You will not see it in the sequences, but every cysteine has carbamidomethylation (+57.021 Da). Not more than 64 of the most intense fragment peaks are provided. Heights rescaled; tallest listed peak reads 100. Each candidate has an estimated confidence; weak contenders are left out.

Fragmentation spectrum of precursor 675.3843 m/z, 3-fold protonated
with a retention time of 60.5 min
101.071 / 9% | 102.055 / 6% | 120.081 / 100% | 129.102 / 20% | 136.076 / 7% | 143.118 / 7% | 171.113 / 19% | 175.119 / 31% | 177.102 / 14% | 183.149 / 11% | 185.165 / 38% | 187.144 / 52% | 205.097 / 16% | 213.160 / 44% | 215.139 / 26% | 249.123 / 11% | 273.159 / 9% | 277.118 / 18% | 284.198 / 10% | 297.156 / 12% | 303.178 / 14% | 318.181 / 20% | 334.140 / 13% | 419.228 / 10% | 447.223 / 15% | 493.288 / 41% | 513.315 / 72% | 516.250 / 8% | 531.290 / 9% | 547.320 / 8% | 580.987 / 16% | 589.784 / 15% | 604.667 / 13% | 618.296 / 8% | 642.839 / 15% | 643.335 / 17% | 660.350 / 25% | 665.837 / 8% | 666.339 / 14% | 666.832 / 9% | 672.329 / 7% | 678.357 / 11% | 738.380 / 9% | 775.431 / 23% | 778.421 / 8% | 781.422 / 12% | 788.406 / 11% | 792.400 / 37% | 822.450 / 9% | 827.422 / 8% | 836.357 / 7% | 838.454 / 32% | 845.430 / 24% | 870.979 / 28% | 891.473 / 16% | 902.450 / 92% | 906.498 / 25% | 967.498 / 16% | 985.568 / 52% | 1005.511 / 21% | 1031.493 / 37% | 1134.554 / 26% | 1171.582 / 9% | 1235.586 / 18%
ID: IVAPAQTTGSIPIVESANKK
Estimated confidence: very likely
Formula: C89H154N24O29
Theoretical neutral mass: 2023.1314 Da
Mass error: -0.1 ppm
Backbone bonds with an ion: 6 of 19
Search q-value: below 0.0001
Source protein: Spermidine/putrescine import ATP-binding protein PotA (potA, A0A4Q5HDB6)
Position in protein: 457-476
Species: Bacteroides intestinalis
Measured neutral mass: 2023.131 Da
Peaks accounted for:
imm. Q	101.071
imm. E	102.055
y1-H2O	129.102
a2	185.165
b2	213.160
b3	284.198
internal PAQ	297.156
y9²⁺	493.288
y5	547.320
y17³⁺	580.987
y18³⁺	604.667
y7	775.431
y15-NH3²⁺	778.421
y16²⁺	822.450
y17²⁺	870.979
y18²⁺	906.498
y9	985.568
Probable co-eluting peptide: IGFEGGQM(+15.99)PIQR [z=2] - b2 171.113, y1 175.119, y2 303.178, b3 318.181, b4 447.223, y4 513.315, y5 660.350, y6 788.406, b8 836.357, y7 845.430, y8 902.450, y9 1031.493, y11 1235.586

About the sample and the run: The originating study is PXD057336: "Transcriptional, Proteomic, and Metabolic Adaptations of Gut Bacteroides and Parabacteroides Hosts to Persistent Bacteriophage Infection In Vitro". Protease for the digest: trypsin. Instrument = Orbitrap Exploris 480; fragmentation = HCD.